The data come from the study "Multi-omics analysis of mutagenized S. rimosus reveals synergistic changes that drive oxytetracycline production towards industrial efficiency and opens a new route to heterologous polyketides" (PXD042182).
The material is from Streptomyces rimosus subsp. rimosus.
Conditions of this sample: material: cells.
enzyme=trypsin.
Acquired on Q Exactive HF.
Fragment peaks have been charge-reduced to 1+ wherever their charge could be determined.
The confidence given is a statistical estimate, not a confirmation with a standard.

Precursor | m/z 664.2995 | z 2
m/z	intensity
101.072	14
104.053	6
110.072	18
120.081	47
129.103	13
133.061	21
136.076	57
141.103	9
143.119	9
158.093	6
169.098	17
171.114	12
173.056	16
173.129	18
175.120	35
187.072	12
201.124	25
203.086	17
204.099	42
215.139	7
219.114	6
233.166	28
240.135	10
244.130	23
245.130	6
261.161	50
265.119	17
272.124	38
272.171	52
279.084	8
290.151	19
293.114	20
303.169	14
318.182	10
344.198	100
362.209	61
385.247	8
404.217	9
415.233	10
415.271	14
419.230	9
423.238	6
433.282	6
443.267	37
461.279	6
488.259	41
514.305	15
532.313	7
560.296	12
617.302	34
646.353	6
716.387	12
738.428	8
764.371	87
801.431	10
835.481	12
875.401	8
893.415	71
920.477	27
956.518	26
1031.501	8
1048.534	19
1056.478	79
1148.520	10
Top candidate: DGVYEFEGQQR
Reliability: 99%
Not ruled out: none in contention
Calculated mass: 1326.5840 Da; Share of listed intensity explained: 38%; From protein: Enolase (eno2, A0ABY3Z4Z2); Location: 251-261; Taxon: Streptomyces rimosus; Observed mass: 1326.584 Da; Order not fixed by the main ion series: D1-G2, G8-Q10
Peak labels:
| m/z | ion |
|---|---|
| 101.07 | immonium Q |
| 120.08 | immonium F |
| 136.08 | immonium Y |
| 158.09 | y1-NH3 |
| 173.06 | b2 |
| 175.12 | y1 |
| 244.13 | a3 |
| 272.12 | b3 |
| 488.26 | y4 |
| 617.30 | y5 |
| 764.37 | y6 |
| 875.40 | y7-H2O |
| 893.42 | y7 |
| 1056.48 | y8 |